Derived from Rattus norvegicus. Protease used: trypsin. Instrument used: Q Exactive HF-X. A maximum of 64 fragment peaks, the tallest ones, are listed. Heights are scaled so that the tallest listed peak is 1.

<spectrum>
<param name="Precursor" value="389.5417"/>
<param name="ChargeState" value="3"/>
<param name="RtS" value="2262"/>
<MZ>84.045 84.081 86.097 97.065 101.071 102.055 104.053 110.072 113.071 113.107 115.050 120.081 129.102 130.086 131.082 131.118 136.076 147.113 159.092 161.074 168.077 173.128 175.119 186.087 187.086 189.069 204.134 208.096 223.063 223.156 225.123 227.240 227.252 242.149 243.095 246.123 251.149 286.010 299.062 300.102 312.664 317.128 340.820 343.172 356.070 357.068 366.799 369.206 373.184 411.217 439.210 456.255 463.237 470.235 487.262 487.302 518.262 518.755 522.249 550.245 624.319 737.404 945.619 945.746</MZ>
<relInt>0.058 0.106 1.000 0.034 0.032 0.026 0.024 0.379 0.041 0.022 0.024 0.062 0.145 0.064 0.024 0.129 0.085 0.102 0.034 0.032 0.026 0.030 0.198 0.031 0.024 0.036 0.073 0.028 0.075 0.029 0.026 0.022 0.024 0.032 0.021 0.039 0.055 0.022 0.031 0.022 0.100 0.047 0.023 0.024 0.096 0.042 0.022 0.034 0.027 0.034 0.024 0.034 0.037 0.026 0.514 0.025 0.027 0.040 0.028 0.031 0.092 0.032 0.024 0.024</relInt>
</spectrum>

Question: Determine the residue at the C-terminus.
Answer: The residue is arginine (R).

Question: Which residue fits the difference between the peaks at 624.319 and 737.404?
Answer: gap=113.085; residue=leucine or isoleucine (L/I); residue mass=113.084

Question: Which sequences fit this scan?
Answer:
1) IQGMLHPNTR, secure

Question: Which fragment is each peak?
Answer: imm L/I = 86.097; y4 = 487.262; imm H = 110.072; y1 = 175.119; y5++ = 312.664; y5 = 624.319; imm Q-NH3 = 84.045; internal LH = 251.149; internal QGM = 317.128; y9-NH3++ = 518.755; y8++ = 463.237; internal GM = 189.069; y6++ = 369.206; internal GM-CO = 161.074; b2 = 242.149; imm Q = 101.071; y6 = 737.404; internal QG = 186.087; internal LH-CO = 223.156; y3-NH3 = 373.184; y9-H2O++ = 518.262; b2-NH3 = 225.123; y4-NH3 = 470.235; internal GMLH = 439.210; imm M = 104.053

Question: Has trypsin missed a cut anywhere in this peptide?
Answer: No site was missed.

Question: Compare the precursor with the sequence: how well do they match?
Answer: Taking 389.5415 as the calculated m/z, the error equals +0.6 ppm.